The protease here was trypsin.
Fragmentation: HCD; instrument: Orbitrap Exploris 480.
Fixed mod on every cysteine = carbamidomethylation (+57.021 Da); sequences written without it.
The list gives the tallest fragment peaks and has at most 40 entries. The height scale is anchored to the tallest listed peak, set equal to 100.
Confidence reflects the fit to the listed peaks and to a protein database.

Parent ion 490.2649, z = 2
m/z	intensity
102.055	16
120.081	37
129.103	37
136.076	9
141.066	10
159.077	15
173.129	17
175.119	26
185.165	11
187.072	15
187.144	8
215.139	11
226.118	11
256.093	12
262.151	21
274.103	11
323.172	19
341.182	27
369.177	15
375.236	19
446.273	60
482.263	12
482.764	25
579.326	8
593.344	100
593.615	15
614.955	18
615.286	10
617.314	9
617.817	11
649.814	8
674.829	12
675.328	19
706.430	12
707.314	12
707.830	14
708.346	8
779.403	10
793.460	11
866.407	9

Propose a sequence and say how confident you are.
EGSIFAISR
Match confidence: 0.99

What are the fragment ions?
593.344 (y5+); 446.273 (y4+); 120.081 (imm. F); 175.119 (y1+); 262.151 (y2+); 375.236 (y3+); 102.055 (a1+); 369.177 (b4-H2O+); 159.077 (a2+); 187.072 (b2+); 706.430 (y6+); 256.093 (b3-H2O+); 274.103 (b3+); 793.460 (y7+)

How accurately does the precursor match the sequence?
The deviation from the calculated m/z of 490.2640 is +1.8 ppm.

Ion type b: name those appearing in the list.
b2 and b3.

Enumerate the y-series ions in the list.
y1, y2, y3, y4, y5, y6 and y7.

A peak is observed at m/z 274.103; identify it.
m/z 274.103 corresponds to b3+, i.e. the first 3 residues (EGS), charge 1+.